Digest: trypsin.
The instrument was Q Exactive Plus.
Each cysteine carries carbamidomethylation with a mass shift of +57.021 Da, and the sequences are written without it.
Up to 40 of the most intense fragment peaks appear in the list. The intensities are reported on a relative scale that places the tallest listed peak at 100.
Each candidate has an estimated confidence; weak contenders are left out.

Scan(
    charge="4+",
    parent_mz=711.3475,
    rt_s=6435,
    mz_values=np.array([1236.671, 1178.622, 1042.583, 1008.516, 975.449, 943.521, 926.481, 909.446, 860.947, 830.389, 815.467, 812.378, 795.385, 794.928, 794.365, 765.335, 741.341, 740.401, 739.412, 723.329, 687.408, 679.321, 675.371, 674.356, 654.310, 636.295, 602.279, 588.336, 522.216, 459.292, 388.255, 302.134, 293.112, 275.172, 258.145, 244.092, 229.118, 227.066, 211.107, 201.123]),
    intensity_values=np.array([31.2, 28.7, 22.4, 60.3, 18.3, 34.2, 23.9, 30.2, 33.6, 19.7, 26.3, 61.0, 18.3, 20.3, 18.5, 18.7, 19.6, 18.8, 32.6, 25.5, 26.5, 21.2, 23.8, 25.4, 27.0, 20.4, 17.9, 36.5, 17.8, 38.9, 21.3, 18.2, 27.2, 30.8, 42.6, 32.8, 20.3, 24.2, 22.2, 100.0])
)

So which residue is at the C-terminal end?
Lysine, symbol K.

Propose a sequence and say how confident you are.
EVEDKASAYEDQLQGHVQQVEALQK - high

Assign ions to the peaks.
a2 201.12; b2-H2O 211.11; b2 229.12; int. DQ 244.09; y2-NH3 258.15; y2 275.17; int. YE 293.11; y3 388.26; y4 459.29; y5 588.34; b6-H2O 654.31; y12-NH3++ 674.36; y6 687.41; y13++ 739.41; b7-H2O 741.34; y14-NH3++ 794.93; b8-H2O 812.38; y7 815.47; b8 830.39; y15++ 860.95; y8 943.52; b9-H2O 975.45; y9 1042.58; y11 1236.67

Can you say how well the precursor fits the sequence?
Compared with the calculated m/z (711.3518), the error amounts to -6.0 ppm.

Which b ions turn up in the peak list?
b2 and b8.